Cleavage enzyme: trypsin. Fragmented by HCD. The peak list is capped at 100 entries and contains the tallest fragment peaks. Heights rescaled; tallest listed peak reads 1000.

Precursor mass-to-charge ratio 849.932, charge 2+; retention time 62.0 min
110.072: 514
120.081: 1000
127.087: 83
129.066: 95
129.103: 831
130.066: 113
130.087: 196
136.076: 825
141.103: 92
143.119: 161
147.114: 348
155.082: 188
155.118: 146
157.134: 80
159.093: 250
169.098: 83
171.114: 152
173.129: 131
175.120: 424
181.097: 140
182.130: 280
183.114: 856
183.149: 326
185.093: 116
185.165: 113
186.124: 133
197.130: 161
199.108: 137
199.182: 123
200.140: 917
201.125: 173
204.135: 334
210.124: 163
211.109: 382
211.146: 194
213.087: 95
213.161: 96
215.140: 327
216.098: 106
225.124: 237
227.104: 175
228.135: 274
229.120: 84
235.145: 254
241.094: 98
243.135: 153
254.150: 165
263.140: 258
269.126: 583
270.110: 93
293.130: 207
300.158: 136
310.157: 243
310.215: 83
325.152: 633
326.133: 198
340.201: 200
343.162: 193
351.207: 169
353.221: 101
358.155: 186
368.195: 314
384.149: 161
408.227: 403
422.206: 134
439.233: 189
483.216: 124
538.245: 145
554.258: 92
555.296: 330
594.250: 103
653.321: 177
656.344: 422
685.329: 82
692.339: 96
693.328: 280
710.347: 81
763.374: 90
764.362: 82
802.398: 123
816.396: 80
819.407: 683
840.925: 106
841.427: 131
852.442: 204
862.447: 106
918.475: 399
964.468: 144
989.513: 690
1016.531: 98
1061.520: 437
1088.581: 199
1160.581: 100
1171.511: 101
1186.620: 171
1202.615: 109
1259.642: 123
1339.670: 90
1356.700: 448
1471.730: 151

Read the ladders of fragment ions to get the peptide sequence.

For the precursor at m/z 849.932 in charge state 2+, the neutral mass is 1697.849 Da.

Take water plus a proton (19.018) as the start and read the y series from the C-terminus:
y1 147.114: +128.096 = K
y2 204.135: +57.021 = G
y3 351.207: +147.072 = F
y4 408.227: +57.020 = G
y5 555.296: +147.069 = F
y6 656.344: +101.048 = T
y7 819.407: +163.063 = Y
y8 918.475: +99.068 = V
y9 989.513: +71.038 = A
y10 1088.581: +99.068 = V
y11 1202.615: +114.034 = N
y12 1259.642: +57.027 = G
y13 1356.700: +97.058 = P
y14 1471.730: +115.030 = D
Between the last y ion and the whole peptide (MH+): 227.13 = a gap that could be A + R, or L/I + N, or Q + V

Start at 1.007 (a proton) and follow the b series from the N-terminus:
b2 228.135: +227.128 = a gap that could be A + R, or L/I + N, or Q + V
b3 343.162: +115.027 = D
b ion 710.347: +367.185 = a gap that this step does not resolve

Partial sequence: [gap 227.128]DPGNVAVYTFGFGK.

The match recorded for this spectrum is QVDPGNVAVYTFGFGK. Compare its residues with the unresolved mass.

- QV: calculated 227.127, observed 227.128
Its calculated mass is 1697.841 Da, and the precursor gives 1697.849.

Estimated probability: 0.99
Interpreted peaks: 147.11: y1; 204.14: y2; 351.21: y3; 408.23: y4; 555.30: y5; 656.34: y6; 819.41: y7; 918.48: y8; 989.51: y9; 1088.58: y10; 1202.62: y11; 1259.64: y12; 1356.70: y13; 1471.73: y14; 228.14: b2; 343.16: b3; 710.35: b7; 129.10: y1-H2O; 130.09: y1-NH3; 186.12: y2-H2O; 1339.67: y13-NH3; 210.12: b2-H2O; 211.11: b2-NH3; 325.15: b3-H2O; 326.13: b3-NH3; 422.21: b4-H2O; 594.25: b6-NH3; 692.34: b7-H2O; 693.33: b7-NH3; 763.37: b8-H2O; 764.36: b8-NH3; 862.45: b9-H2O; 200.14: a2; 840.93: parent-H2O++; 127.09: int PG-CO; 143.12: int VA-CO; 155.08: int PG; 171.11: int VA; 185.09: int DP-CO; 213.09: int DP; 235.15: int VY-CO; 263.14: int VY; 269.13: int PGN; 270.11: int DPG; 368.20: int PGNV; 439.23: int PGNVA; 120.08: imm. F; 136.08: imm. Y; 841.43: parent-H2O++ isotope